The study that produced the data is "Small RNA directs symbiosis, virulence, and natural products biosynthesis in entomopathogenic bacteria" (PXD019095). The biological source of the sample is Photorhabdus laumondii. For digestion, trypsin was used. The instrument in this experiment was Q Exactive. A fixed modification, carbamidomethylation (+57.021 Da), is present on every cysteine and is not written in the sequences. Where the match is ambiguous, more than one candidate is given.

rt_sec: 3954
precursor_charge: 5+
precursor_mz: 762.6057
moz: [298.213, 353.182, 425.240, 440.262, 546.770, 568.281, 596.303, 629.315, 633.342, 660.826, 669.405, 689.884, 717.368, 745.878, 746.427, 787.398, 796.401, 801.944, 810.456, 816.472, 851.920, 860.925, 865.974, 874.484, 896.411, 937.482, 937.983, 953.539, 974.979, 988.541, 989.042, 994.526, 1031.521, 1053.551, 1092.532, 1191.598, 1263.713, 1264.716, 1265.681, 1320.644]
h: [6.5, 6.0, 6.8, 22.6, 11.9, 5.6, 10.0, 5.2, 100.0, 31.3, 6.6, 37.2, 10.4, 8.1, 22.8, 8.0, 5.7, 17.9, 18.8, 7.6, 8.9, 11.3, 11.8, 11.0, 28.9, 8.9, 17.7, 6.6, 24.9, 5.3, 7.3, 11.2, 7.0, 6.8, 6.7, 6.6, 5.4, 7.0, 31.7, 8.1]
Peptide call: KGDEDHTLPVVEIGTELDLQQLIPSQHFTKPPAR (0.99)
Mods: none
Chemical formula: C169H270N46O54
Calculated mass: 3807.9796 Da
Protein match: DNA topoisomerase 1 (topA, A0A6L9JNB5)
Position in protein: 443-476
Organism: Photorhabdus laumondii
Peak identities: 425.240 internal PVVE, 440.262 y4, 546.770 b10^2+, 596.303 b11^2+, 633.342 y11^2+, 660.826 b12^2+, 669.405 y6, 689.884 y12^2+, 717.368 b13^2+, 745.878 b14^2+, 746.427 y13^2+, 787.398 b15-H2O^2+, 796.401 b15^2+, 801.944 y14-NH3^2+, 810.456 y14^2+, 816.472 y7, 851.920 b16-H2O^2+, 860.925 b16^2+, 865.974 y15-NH3^2+, 874.484 y15^2+, 896.411 b8, 953.539 y8, 974.979 b18^2+, 988.541 y17^2+, 989.042 y17^2+ isotope, 1031.521 b19^2+, 1092.532 b10, 1191.598 b11, 1265.681 y11, 1320.644 b12